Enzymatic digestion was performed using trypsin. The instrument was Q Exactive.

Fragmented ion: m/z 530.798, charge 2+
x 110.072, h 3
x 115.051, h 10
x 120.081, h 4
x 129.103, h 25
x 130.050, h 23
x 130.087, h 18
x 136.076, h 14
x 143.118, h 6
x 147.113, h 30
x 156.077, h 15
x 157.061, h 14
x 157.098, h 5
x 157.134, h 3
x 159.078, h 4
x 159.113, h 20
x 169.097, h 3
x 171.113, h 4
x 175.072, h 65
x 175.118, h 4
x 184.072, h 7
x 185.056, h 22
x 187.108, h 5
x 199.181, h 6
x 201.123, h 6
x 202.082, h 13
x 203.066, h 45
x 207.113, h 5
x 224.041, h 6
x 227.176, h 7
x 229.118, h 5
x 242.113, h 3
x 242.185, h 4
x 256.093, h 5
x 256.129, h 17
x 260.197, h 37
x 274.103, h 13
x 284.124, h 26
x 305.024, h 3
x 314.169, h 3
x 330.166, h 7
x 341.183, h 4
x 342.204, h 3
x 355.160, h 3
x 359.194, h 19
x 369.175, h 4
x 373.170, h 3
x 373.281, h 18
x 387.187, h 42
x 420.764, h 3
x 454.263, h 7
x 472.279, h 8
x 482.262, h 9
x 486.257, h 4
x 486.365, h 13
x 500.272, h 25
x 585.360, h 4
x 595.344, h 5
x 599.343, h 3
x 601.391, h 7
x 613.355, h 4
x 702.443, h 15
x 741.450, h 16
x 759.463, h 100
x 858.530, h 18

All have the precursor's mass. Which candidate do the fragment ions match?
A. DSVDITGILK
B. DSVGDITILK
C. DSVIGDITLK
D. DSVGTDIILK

Selected: D, DSVGTDIILK.

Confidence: firm, 99%
Explained peaks: 147.113 (y1), 260.197 (y2), 373.281 (y3), 486.365 (y4), 601.391 (y5), 702.443 (y6), 759.463 (y7), 858.530 (y8), 203.066 (b2), 129.103 (y1-H2O), 130.087 (y1-NH3), 242.185 (y2-H2O), 741.450 (y7-H2O), 420.764 (y8-H2O^2), 185.056 (b2-H2O), 284.124 (b3-H2O), 175.072 (a2), 157.098 (int(VG)), 159.078 (int(GT)), 159.113 (int(SV-CO)), 169.097 (int(SV-H2O)), 187.108 (int(SV)), 199.181 (int(II-CO)), 201.123 (int(DI-CO)), 227.176 (int(II)), 229.118 (int(DI)), 256.093 (int(GTD-H2O)), 274.103 (int(GTD)), 330.166 (int(TDI)), 342.204 (int(DII)), 373.170 (int(VGTD)), 387.187 (int(GTDI))